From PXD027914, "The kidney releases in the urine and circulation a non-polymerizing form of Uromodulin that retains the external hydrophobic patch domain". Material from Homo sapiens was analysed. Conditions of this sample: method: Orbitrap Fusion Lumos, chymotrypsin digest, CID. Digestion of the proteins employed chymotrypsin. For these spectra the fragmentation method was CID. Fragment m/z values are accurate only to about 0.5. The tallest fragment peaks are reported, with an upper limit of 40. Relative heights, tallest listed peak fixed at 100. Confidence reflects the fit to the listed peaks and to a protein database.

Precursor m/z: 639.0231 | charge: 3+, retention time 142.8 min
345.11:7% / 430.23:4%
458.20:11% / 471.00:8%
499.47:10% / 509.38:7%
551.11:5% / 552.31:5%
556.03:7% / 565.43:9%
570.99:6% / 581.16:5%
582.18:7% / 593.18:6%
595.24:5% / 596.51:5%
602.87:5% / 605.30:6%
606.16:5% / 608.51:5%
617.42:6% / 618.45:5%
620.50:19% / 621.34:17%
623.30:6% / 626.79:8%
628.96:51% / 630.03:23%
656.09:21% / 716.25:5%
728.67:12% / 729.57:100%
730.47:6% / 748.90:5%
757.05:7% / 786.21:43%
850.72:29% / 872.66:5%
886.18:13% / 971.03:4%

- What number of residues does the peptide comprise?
  It contains 19 residues.

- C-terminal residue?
  Alanine, A.

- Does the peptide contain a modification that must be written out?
  No.

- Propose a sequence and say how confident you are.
  SGAEIFAELGEVIKGVKPA (confidence 99%)

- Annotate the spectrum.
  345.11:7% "b4" / 430.23:4% "unknown"
458.20:11% "b5" / 471.00:8% "unknown"
499.47:10% "y10++" / 509.38:7% "unknown"
551.11:5% "unknown" / 552.31:5% "unknown"
556.03:7% "y11++" / 565.43:9% "unknown"
570.99:6% "unknown" / 581.16:5% "unknown"
582.18:7% "unknown" / 593.18:6% "unknown"
595.24:5% "unknown" / 596.51:5% "unknown"
602.87:5% "unknown" / 605.30:6% "b6"
606.16:5% "unknown" / 608.51:5% "unknown"
617.42:6% "unknown" / 618.45:5% "unknown"
620.50:19% "y12++" / 621.34:17% "unknown"
623.30:6% "unknown" / 626.79:8% "unknown"
628.96:51% "unknown" / 630.03:23% "unknown"
656.09:21% "y13++" / 716.25:5% "unknown"
728.67:12% "unknown" / 729.57:100% "y14++"
730.47:6% "unknown" / 748.90:5% "unknown"
757.05:7% "unknown" / 786.21:43% "y15++"
850.72:29% "y16++" / 872.66:5% "unknown"
886.18:13% "y17++" / 971.03:4% "unknown"

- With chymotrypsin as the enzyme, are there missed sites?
  Missed after F6 and L9; count 2.